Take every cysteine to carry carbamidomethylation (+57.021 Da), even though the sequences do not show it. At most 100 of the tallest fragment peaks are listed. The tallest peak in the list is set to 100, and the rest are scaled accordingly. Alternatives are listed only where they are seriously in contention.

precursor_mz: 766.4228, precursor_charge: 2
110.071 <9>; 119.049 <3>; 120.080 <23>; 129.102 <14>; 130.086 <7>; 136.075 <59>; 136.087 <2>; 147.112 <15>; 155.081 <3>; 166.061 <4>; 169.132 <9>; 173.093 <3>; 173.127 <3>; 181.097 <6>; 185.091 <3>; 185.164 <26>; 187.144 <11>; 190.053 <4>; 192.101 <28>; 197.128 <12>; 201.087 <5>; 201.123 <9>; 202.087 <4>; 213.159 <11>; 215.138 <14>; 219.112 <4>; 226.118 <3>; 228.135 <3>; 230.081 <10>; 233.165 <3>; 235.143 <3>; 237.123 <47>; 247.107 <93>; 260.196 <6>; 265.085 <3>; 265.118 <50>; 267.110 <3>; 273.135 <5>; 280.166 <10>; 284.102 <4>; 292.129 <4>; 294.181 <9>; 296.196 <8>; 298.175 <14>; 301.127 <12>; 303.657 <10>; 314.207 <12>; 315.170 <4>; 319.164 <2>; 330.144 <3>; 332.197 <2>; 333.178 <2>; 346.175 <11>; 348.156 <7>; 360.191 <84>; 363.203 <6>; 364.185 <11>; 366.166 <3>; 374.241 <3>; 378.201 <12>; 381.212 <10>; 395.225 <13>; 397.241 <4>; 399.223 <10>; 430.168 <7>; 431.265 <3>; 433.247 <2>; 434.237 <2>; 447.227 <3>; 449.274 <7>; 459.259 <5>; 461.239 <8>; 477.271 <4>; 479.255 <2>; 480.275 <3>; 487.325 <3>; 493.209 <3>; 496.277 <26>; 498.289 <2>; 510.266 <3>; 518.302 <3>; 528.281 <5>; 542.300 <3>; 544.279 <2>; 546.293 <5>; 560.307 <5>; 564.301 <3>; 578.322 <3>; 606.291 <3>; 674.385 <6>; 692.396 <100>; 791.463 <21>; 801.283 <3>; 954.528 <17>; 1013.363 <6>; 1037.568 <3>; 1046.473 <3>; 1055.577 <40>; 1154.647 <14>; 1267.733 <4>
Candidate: YTLVTYVPVTTFK
Est. probability: 99%
Precursor error: -1.5 ppm
Bonds covered: 10 of 12
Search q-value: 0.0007
Observed mass: 1530.831 Da
Fragment annotation:
120.080 → immonium F
129.102 → y1-H2O
130.086 → y1-NH3
136.075 → immonium Y
147.112 → y1
169.132 → internal-VP-CO
173.127 → internal-VT-CO
185.164 → internal-LV-CO
187.144 → internal-TL-CO
197.128 → internal-VP
201.123 → internal-VT
213.159 → internal-LV
215.138 → internal-TL
237.123 → a2
247.107 → b2-H2O
265.118 → b2
280.166 → internal-PVT-H2O
294.181 → y2
296.196 → internal-VPV
298.175 → internal-PVT
314.207 → internal-TLV
346.175 → internal-VTY-H2O
360.191 → b3-H2O
364.185 → internal-VTY
378.201 → b3
395.225 → y3
399.223 → internal-PVTT
449.274 → a4
459.259 → b4-H2O
461.239 → internal-TYVP
477.271 → b4
479.255 → y4-NH3
496.277 → y4
546.293 → internal-PVTTF
560.307 → b5-H2O
578.322 → b5
674.385 → y6-H2O
692.396 → y6
791.463 → y7
954.528 → y8
1037.568 → y9-H2O
1055.577 → y9
1154.647 → y10
1267.733 → y11

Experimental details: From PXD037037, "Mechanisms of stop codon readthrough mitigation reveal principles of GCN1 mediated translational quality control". Organisms in this study: Caenorhabditis elegans and Homo sapiens. Protease: trypsin. Setup: Q Exactive HF, HCD.